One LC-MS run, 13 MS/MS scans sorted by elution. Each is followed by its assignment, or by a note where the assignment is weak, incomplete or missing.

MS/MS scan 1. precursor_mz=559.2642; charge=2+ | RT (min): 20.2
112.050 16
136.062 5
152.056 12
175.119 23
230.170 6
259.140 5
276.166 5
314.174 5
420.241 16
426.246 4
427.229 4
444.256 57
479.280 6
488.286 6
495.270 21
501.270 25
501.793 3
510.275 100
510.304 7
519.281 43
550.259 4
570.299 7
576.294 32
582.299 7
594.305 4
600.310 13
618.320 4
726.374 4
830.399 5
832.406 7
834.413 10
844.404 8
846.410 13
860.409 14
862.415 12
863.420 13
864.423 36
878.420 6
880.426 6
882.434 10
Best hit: (tmtpro)-DSS(ph)PATR
Probability: 95%
Competing matches: (tmtpro)-DS(ph)SPATR (5%)
Mass error: +0.1 ppm
From protein: Centrosomal protein of 170 kDa protein B (Cep170b, Q80U49)
Location: 508-514
Protein's organism: Mus musculus
Order taken from the database: S2-S3, P4-A5
Matched peaks, taking the likeliest candidate:
112.050 16 none
136.062 5 none
152.056 12 none
175.119 23 y1
230.170 6 none
259.140 5 y2-NH3
276.166 5 y2
314.174 5 none
420.241 16 b1
426.246 4 y4-H2O
427.229 4 y4-NH3
444.256 57 y4
479.280 6 a2
488.286 6 none
495.270 21 none
501.270 25 none
501.793 3 none
510.275 100 precursor-H3PO4++
510.304 7 none
519.281 43 none
550.259 4 precursor-H2O++
570.299 7 none
576.294 32 b3-H3PO4
582.299 7 none
594.305 4 none
600.310 13 y6-H3PO4
618.320 4 none
726.374 4 none
830.399 5 none
832.406 7 none
834.413 10 none
844.404 8 none
846.410 13 none
860.409 14 none
862.415 12 none
863.420 13 none
864.423 36 none
878.420 6 none
880.426 6 none
882.434 10 none

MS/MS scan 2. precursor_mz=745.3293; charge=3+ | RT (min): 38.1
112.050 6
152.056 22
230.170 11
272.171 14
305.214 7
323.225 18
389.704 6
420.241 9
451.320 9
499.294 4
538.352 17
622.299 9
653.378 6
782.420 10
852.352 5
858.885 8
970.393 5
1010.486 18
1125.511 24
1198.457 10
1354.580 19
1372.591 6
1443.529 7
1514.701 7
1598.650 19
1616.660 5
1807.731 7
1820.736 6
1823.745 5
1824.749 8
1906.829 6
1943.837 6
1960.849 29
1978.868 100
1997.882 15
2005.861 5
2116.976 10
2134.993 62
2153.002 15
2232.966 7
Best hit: (tmtpro)-DSDRYS(ph)DNDEDSK(tmtpro)
Probability: 99%
Competing matches: -
Mass error: -0.4 ppm
From protein: Lamina-associated polypeptide 2, isoforms beta/delta/epsilon/gamma (Tmpo, Q61029)
Location: 178-190
Protein's organism: Mus musculus
Peptide ends: one end was not made by the enzyme
Order taken from the database: S2-D3, Y5-D9
Matched peaks:
112.050 6 none
152.056 22 none
230.170 11 none
272.171 14 none
305.214 7 whole tag
323.225 18 none
389.704 6 b4++
420.241 9 b1
451.320 9 y1
499.294 4 none
538.352 17 y2
622.299 9 b3
653.378 6 y3
782.420 10 y4
852.352 5 none
858.885 8 y12-H3PO4++
970.393 5 none
1010.486 18 b6-H3PO4
1125.511 24 b7-H3PO4
1198.457 10 none
1354.580 19 b9-H3PO4
1372.591 6 none
1443.529 7 none
1514.701 7 y10-H3PO4
1598.650 19 b11-H3PO4
1616.660 5 none
1807.731 7 none
1820.736 6 none
1823.745 5 none
1824.749 8 none
1906.829 6 none
1943.837 6 none
1960.849 29 none
1978.868 100 none
1997.882 15 none
2005.861 5 none
2116.976 10 none
2134.993 62 none
2153.002 15 none
2232.966 7 none

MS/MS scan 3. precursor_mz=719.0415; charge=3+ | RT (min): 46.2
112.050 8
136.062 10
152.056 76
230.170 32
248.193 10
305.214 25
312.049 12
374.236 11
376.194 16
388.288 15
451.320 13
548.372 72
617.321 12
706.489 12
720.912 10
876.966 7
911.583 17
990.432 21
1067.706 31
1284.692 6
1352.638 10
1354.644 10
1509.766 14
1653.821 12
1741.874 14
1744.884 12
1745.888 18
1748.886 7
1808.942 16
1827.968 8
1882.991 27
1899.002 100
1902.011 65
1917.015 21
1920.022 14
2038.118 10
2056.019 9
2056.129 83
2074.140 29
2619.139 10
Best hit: (tmtpro)-S(ph)QDEEDSK(tmtpro)PK(tmtpro)
Probability: 90%
Competing matches: -
Mass error: -0.0 ppm
From protein: Calnexin (Canx, P35564)
Location: 563-572
Protein's organism: Mus musculus
Peptide ends: one end was not made by the enzyme
Order taken from the database: S1-D3, E4-D6, S7-K8
Matched peaks:
112.050 8 none
136.062 10 none
152.056 76 none
230.170 32 none
248.193 10 none
305.214 25 whole tag
312.049 12 none
374.236 11 none
376.194 16 none
388.288 15 none
451.320 13 y1
548.372 72 y2
617.321 12 b3-H3PO4
706.489 12 none
720.912 10 y7++
876.966 7 none
911.583 17 none
990.432 21 b6-H3PO4
1067.706 31 y4
1284.692 6 none
1352.638 10 none
1354.644 10 none
1509.766 14 b8-H3PO4
1653.821 12 none
1741.874 14 none
1744.884 12 none
1745.888 18 none
1748.886 7 none
1808.942 16 none
1827.968 8 none
1882.991 27 none
1899.002 100 none
1902.011 65 none
1917.015 21 none
1920.022 14 none
2038.118 10 none
2056.019 9 none
2056.129 83 none
2074.140 29 none
2619.139 10 none

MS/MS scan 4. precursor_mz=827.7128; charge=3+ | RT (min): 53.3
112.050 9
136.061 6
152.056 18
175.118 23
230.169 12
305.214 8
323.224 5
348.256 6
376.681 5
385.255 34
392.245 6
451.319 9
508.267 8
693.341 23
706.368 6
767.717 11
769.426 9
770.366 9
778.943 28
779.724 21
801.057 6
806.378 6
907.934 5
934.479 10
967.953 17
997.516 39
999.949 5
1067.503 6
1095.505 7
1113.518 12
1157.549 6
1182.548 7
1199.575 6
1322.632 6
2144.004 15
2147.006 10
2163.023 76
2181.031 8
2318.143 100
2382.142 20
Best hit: (tmtpro)-SSM(ox)SGLDSVSDSGEGRGS(ph)PLR
Probability: 55%
Competing matches: (tmtpro)-SSM(ox)SGLDSVS(ph)DSGEGRGSPLR (15%); (tmtpro)-SSM(ox)SGLDS(ph)VSDSGEGRGSPLR (15%); other (15%)
From protein: LIM domain only 7 (Lmo7, A0AAQ4VMW3)
Location: 1003-1023
Protein's organism: Mus musculus
Matched peaks, taking the likeliest candidate:
112.050 9 none
136.061 6 none
152.056 18 none
175.118 23 y1
230.169 12 none
305.214 8 whole tag
323.224 5 none
348.256 6 none
376.681 5 none
385.255 34 y3
392.245 6 b1
451.319 9 none
508.267 8 none
693.341 23 y14-H3PO4++
706.368 6 b5-CH4SO
767.717 11 none
769.426 9 none
770.366 9 b5
778.943 28 none
779.724 21 none
801.057 6 none
806.378 6 precursor-CH4SO+++
907.934 5 none
934.479 10 b7-CH4SO
967.953 17 none
997.516 39 y10-H3PO4
999.949 5 b18-H3PO4++
1067.503 6 b8-H2O
1095.505 7 none
1113.518 12 none
1157.549 6 none
1182.548 7 none
1199.575 6 y12-H3PO4
1322.632 6 b11-CH4SO
2144.004 15 none
2147.006 10 none
2163.023 76 none
2181.031 8 none
2318.143 100 none
2382.142 20 none

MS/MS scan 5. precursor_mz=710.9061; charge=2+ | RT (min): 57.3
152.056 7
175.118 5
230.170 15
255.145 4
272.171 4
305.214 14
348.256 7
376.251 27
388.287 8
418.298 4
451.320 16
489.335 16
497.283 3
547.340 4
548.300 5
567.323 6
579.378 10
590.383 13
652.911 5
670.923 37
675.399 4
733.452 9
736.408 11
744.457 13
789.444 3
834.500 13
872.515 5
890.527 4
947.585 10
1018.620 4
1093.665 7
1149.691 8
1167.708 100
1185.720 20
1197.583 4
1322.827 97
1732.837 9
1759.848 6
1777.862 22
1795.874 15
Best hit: (tmtpro)-AITAT(ph)QK(tmtpro)
Probability: 99%
Competing matches: -
Mass error: -0.5 ppm
Peptide ends: one end was not made by the enzyme
Order taken from the database: A4-T5
Matched peaks:
152.056 7 none
175.118 5 none
230.170 15 none
255.145 4 none
272.171 4 none
305.214 14 whole tag
348.256 7 a1
376.251 27 b1
388.287 8 none
418.298 4 none
451.320 16 y1
489.335 16 b2
497.283 3 none
547.340 4 none
548.300 5 none
567.323 6 none
579.378 10 y2
590.383 13 b3
652.911 5 none
670.923 37 none
675.399 4 none
733.452 9 y4-H3PO4
736.408 11 none
744.457 13 b5-H3PO4
789.444 3 none
834.500 13 y5-H3PO4
872.515 5 b6-H3PO4
890.527 4 none
947.585 10 y6-H3PO4
1018.620 4 none
1093.665 7 none
1149.691 8 none
1167.708 100 none
1185.720 20 none
1197.583 4 none
1322.827 97 none
1732.837 9 none
1759.848 6 none
1777.862 22 none
1795.874 15 none

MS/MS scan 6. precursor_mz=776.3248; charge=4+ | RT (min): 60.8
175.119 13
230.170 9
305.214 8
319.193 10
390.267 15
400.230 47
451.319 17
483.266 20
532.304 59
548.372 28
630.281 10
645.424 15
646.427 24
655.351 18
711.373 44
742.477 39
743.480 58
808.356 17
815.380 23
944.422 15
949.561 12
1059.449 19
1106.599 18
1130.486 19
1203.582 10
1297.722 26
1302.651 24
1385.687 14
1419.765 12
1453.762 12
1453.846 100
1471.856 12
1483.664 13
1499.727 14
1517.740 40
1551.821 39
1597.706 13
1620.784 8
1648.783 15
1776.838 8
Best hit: (tmtpro)-SGT(ph)PPRPGS(ph)VTNMQADEC(cam)TAT(ph)PQR
Probability: 70%
Competing matches: (tmtpro)-S(ph)GTPPRPGS(ph)VTNMQADEC(cam)TAT(ph)PQR (25%)
From protein: Serine/arginine repetitive matrix protein 2 (Srrm2, Q8BTI8)
Location: 821-844
Protein's organism: Mus musculus
Matched peaks, taking the likeliest candidate:
175.119 13 y1
230.170 9 none
305.214 8 whole tag
319.193 10 none
390.267 15 none
400.230 47 y3
451.319 17 none
483.266 20 y4-H3PO4
532.304 59 b3-H3PO4
548.372 28 none
630.281 10 b3
645.424 15 none
646.427 24 none
655.351 18 y6-H3PO4
711.373 44 none
742.477 39 none
743.480 58 none
808.356 17 b12++
815.380 23 y7-H3PO4
944.422 15 y8-H3PO4
949.561 12 none
1059.449 19 y9-H3PO4
1106.599 18 none
1130.486 19 y10-H3PO4
1203.582 10 b9-H3PO4
1297.722 26 none
1302.651 24 b10-H3PO4
1385.687 14 none
1419.765 12 none
1453.762 12 none
1453.846 100 none
1471.856 12 none
1483.664 13 b11-H2O
1499.727 14 none
1517.740 40 b12-H3PO4
1551.821 39 none
1597.706 13 b12-H2O
1620.784 8 none
1648.783 15 b13-H3PO4
1776.838 8 b14-H3PO4

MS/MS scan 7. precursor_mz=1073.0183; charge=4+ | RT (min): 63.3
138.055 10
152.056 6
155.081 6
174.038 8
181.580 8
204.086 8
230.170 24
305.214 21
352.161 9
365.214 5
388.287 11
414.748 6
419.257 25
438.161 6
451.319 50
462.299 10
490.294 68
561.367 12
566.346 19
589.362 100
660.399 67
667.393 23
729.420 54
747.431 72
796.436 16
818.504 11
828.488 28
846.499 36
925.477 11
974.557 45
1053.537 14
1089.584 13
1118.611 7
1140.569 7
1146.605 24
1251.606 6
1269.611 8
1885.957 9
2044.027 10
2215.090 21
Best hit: (tmtpro)-NAVASVQN(deam)GPGGGTSSSSIGNAS(ph)K(tmtpro)SDESGAEETDK(tmtpro)
Probability: 90%
Competing matches: -
Mass error: +0.1 ppm
From protein: THO complex subunit 2 (Thoc2, B1AZI6)
Location: 1195-1229
Protein's organism: Mus musculus
Order taken from the database: P10-D26, G29-A30
Matched peaks:
138.055 10 none
152.056 6 none
155.081 6 internal-GP
174.038 8 none
181.580 8 none
204.086 8 none
230.170 24 none
305.214 21 whole tag
352.161 9 none
365.214 5 none
388.287 11 none
414.748 6 none
419.257 25 b1
438.161 6 none
451.319 50 y1
462.299 10 a2
490.294 68 b2
561.367 12 a3
566.346 19 y2
589.362 100 b3
660.399 67 b4
667.393 23 y3
729.420 54 b5-H2O
747.431 72 b5
796.436 16 y4
818.504 11 a6
828.488 28 b6-H2O
846.499 36 b6
925.477 11 y5
974.557 45 b7
1053.537 14 y7
1089.584 13 b8
1118.611 7 a9
1140.569 7 y8
1146.605 24 b9
1251.606 6 y9-H2O
1269.611 8 y9
1885.957 9 y12-H2O
2044.027 10 y14-H3PO4
2215.090 21 y16-H3PO4

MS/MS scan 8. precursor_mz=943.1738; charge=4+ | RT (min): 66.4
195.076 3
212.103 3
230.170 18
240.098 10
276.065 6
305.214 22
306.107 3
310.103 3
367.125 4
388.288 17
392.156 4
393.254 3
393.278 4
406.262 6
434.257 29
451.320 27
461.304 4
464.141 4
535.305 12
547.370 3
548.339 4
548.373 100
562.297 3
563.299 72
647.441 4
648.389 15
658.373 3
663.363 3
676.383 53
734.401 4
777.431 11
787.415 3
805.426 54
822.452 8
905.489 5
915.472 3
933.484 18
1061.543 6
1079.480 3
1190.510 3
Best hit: no peptide assigned

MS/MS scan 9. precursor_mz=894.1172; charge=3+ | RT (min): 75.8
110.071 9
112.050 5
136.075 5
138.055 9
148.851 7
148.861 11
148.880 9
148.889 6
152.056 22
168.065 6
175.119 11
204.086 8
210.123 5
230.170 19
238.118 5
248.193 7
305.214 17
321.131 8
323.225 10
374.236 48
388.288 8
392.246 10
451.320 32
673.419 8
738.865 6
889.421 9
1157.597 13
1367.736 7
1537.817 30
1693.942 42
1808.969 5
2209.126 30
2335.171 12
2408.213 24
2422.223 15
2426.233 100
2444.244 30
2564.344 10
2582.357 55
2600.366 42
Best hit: (tmtpro)-S(ph)PSSEDGIRPLPEYSTEK(tmtpro)
Probability: 65%
Competing matches: (tmtpro)-SPS(ph)SEDGIRPLPEYSTEK(tmtpro) (15%); (tmtpro)-SPSS(ph)EDGIRPLPEYSTEK(tmtpro) (5%)
From protein: Mediator of RNA polymerase II transcription subunit 1 (Med1, Q925J9)
Location: 1481-1498
Protein's organism: Mus musculus
Matched peaks, taking the likeliest candidate:
110.071 9 none
112.050 5 none
136.075 5 imm. Y
138.055 9 none
148.851 7 none
148.861 11 none
148.880 9 none
148.889 6 none
152.056 22 none
168.065 6 none
175.119 11 none
204.086 8 none
210.123 5 none
230.170 19 none
238.118 5 none
248.193 7 none
305.214 17 whole tag
321.131 8 none
323.225 10 none
374.236 48 none
388.288 8 none
392.246 10 none
451.320 32 y1
673.419 8 none
738.865 6 none
889.421 9 b6-H3PO4
1157.597 13 y7
1367.736 7 y9
1537.817 30 none
1693.942 42 y12
1808.969 5 y13
2209.126 30 y17
2335.171 12 none
2408.213 24 none
2422.223 15 none
2426.233 100 none
2444.244 30 none
2564.344 10 none
2582.357 55 none
2600.366 42 none

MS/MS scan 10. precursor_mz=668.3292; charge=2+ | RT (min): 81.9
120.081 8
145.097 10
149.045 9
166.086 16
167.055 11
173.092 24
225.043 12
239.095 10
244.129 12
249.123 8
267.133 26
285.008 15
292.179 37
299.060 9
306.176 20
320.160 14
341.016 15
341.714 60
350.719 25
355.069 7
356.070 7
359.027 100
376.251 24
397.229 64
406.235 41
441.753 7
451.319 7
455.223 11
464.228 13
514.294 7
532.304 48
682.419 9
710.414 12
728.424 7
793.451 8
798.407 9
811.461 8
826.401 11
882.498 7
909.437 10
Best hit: (tmtpro)-ASS(ph)PVTAATF
Probability: 90%
Competing matches: (tmtpro)-AS(ph)SPVTAATF (10%)
Mass error: -0.4 ppm
From protein: Anillin (Anln, Q8K298)
Location: 291-300
Protein's organism: Mus musculus
Peptide ends: one end was not made by the enzyme
Order taken from the database: S2-V5, T6-A8
Matched peaks, taking the likeliest candidate:
120.081 8 imm. F
145.097 10 none
149.045 9 none
166.086 16 y1
167.055 11 none
173.092 24 none
225.043 12 none
239.095 10 none
244.129 12 internal-TAA
249.123 8 y2-H2O
267.133 26 y2
285.008 15 none
292.179 37 none
299.060 9 none
306.176 20 none
320.160 14 y3-H2O
341.016 15 none
341.714 60 none
350.719 25 none
355.069 7 none
356.070 7 none
359.027 100 none
376.251 24 b1
397.229 64 none
406.235 41 none
441.753 7 none
451.319 7 none
455.223 11 none
464.228 13 none
514.294 7 none
532.304 48 b3-H3PO4
682.419 9 none
710.414 12 none
728.424 7 b5-H3PO4
793.451 8 none
798.407 9 a5
811.461 8 none
826.401 11 b5
882.498 7 none
909.437 10 b6-H2O

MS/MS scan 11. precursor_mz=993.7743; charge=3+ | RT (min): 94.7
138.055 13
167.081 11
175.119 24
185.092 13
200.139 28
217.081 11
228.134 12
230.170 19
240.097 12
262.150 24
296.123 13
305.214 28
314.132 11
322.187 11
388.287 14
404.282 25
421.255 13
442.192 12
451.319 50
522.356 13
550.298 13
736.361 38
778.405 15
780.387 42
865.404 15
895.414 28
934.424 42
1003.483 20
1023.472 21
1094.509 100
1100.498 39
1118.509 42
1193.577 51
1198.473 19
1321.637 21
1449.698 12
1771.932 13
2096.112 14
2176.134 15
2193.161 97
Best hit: (tmtpro)-VGC(cam)DES(ph)PSPSEQQVAQDTEEVFR at M+1
Probability: 95%
Competing matches: -
From protein: Bcl-2 homologous antagonist/killer (Bak1, O08734)
Location: 12-34
Protein's organism: Mus musculus
Order taken from the database: G2-D4, S6-E11, T18-E19
Matched peaks:
138.055 13 none
167.081 11 internal-PS-H2O
175.119 24 y1
185.092 13 internal-PS
200.139 28 internal-QV-CO
217.081 11 internal-SE
228.134 12 internal-QV
230.170 19 none
240.097 12 none
262.150 24 none
296.123 13 internal-PSE-H2O
305.214 28 whole tag
314.132 11 internal-PSE
322.187 11 y2
388.287 14 none
404.282 25 b1
421.255 13 y3
442.192 12 internal-PSEQ
451.319 50 none
522.356 13 none
550.298 13 y4
736.361 38 b4
778.405 15 none
780.387 42 y6
865.404 15 b5
895.414 28 y7
934.424 42 b6-H3PO4
1003.483 20 none
1023.472 21 y8
1094.509 100 y9
1100.498 39 none
1118.509 42 b8-H3PO4
1193.577 51 y10
1198.473 19 b8-H2O
1321.637 21 y11
1449.698 12 y12
1771.932 13 none
2096.112 14 none
2176.134 15 none
2193.161 97 none

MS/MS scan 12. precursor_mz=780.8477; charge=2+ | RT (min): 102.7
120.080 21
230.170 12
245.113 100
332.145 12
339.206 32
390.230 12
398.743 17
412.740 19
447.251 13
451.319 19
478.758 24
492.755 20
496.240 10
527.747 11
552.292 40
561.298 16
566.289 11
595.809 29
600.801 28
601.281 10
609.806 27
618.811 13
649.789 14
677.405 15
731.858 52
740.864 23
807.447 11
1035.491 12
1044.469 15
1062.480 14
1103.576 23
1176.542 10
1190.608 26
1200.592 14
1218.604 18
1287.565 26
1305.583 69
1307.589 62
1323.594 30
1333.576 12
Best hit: (tmtpro)-RFS(ph)FC(cam)FSPE
Probability: 40%
Competing matches: other (60%)
Matched peaks:
120.080 21 imm. F
230.170 12 none
245.113 100 y2
332.145 12 y3
339.206 32 none
390.230 12 none
398.743 17 none
412.740 19 b4-H3PO4++
447.251 13 none
451.319 19 none
478.758 24 none
492.755 20 b5-H3PO4++
496.240 10 none
527.747 11 none
552.292 40 none
561.298 16 none
566.289 11 b6-H3PO4++
595.809 29 none
600.801 28 none
601.281 10 none
609.806 27 b7-H3PO4++
618.811 13 none
649.789 14 b7-H2O++
677.405 15 b3-H3PO4
731.858 52 precursor-H3PO4++
740.864 23 none
807.447 11 none
1035.491 12 none
1044.469 15 none
1062.480 14 none
1103.576 23 none
1176.542 10 none
1190.608 26 none
1200.592 14 none
1218.604 18 b7-H3PO4
1287.565 26 none
1305.583 69 none
1307.589 62 none
1323.594 30 none
1333.576 12 none

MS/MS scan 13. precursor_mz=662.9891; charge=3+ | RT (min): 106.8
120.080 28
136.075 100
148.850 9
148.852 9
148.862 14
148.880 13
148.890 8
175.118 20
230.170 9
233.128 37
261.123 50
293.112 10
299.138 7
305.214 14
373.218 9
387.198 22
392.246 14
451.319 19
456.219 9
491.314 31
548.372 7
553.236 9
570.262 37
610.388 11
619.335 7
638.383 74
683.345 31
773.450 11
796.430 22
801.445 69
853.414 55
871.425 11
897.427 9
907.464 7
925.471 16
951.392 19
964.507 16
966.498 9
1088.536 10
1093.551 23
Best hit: (tmtpro)-SVFYYEILNS(ph)PDR
Probability: 99%
Competing matches: -
Mass error: -0.3 ppm
From protein: 14-3-3 protein epsilon (Ywhae, P62259)
Location: 178-190
Protein's organism: Mus musculus
Peptide ends: one end was not made by the enzyme
Order taken from the database: I7-S10, P11-D12
Matched peaks:
120.080 28 imm. F
136.075 100 imm. Y
148.850 9 none
148.852 9 none
148.862 14 none
148.880 13 none
148.890 8 none
175.118 20 y1
230.170 9 none
233.128 37 none
261.123 50 none
293.112 10 internal-YE
299.138 7 none
305.214 14 whole tag
373.218 9 none
387.198 22 y3
392.246 14 b1
451.319 19 none
456.219 9 y4-H3PO4
491.314 31 b2
548.372 7 none
553.236 9 none
570.262 37 y5-H3PO4
610.388 11 a3
619.335 7 none
638.383 74 b3
683.345 31 y6-H3PO4
773.450 11 a4
796.430 22 y7-H3PO4
801.445 69 b4
853.414 55 none
871.425 11 none
897.427 9 none
907.464 7 none
925.471 16 y8-H3PO4
951.392 19 none
964.507 16 b5
966.498 9 none
1088.536 10 y9-H3PO4
1093.551 23 b6

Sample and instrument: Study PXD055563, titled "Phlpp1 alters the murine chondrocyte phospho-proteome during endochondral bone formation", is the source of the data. Sample species: Mus musculus. Sample details: material: chondrocytes; extract: phosphopeptide enriched (Fe-NTA); fraction: 02. Enzymatic digestion was performed using trypsin. Data were collected on Orbitrap Fusion Lumos.